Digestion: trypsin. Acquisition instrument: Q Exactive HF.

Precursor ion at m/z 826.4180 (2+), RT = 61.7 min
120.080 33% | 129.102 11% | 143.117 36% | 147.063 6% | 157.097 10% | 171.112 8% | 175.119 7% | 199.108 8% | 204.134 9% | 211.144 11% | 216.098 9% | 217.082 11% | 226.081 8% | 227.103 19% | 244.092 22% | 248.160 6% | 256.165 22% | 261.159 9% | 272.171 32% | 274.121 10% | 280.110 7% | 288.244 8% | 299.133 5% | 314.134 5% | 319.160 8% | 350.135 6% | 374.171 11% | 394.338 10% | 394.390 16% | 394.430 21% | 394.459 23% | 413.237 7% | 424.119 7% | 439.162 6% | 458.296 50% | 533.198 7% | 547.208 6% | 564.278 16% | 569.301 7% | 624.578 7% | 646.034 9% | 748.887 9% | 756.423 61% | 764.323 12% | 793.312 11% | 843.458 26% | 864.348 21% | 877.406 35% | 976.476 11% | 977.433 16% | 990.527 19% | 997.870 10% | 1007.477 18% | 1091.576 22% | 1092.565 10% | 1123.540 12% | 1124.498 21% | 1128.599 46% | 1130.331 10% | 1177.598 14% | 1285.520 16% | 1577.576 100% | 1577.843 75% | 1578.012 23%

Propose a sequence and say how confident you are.
GINEFTFSPSNPLTK [99%]

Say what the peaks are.
756.423 is y7, 458.296 is y4, 143.117 is a2, 120.080 is imm. F, 843.458 is y8, 1091.576 is y10, 990.527 is y9, 129.102 is y1-H2O, 171.112 is b2, 248.160 is y2, 299.133 is internal-PSN